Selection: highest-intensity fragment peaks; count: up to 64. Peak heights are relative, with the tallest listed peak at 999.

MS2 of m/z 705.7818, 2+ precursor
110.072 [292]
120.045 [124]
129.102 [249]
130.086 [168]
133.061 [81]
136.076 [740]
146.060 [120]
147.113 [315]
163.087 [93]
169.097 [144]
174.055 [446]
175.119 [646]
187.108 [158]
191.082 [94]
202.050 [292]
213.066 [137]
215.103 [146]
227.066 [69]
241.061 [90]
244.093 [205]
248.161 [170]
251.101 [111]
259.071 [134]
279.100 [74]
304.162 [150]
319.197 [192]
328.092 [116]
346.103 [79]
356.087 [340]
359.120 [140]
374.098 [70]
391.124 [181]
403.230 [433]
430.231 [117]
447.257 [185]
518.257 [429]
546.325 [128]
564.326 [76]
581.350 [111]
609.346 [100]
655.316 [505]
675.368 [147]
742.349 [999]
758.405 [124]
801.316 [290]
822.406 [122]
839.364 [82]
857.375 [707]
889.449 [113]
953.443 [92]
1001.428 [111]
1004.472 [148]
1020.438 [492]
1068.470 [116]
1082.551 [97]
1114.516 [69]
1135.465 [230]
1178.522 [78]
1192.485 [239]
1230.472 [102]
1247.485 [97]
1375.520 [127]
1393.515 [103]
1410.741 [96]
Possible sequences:
* W(diox)GDYDSHDVER [90%]
Elemental formula: C59H79N17O24 | Intensity explained: 51% | Bonds covered: 10 of 10 | Precursor neutral mass: 1409.549 Da | Stretches of unproven order: none
Peak assignments: imm(H) = 110.072, imm(Y) = 136.076, y(1) = 175.119, internal DV-CO = 187.108, a(1) = 191.082, internal DV = 215.103, internal DY-CO = 251.101, internal DY = 279.100, y(2) = 304.162, b(3) = 391.124, y(3) = 403.230, y(4) = 518.257, y(5) = 655.316, y(6) = 742.349, y(7)-H2O = 839.364, y(7) = 857.375, y(8) = 1020.438, y(9) = 1135.465, y(10) = 1192.485

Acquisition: Species listed for the study: Spodoptera frugiperda and Trichoplusia ni. Experimental condition: strain: Sf21; material: cells; extract: tryptic peptides, high pH reversed-phase prefractionated; method: MaxQuant Andromeda peak list, HCD FTMS. Proteins were digested with trypsin. Multiply charged fragments may be listed at their singly charged m/z, since the data were charge-deconvoluted.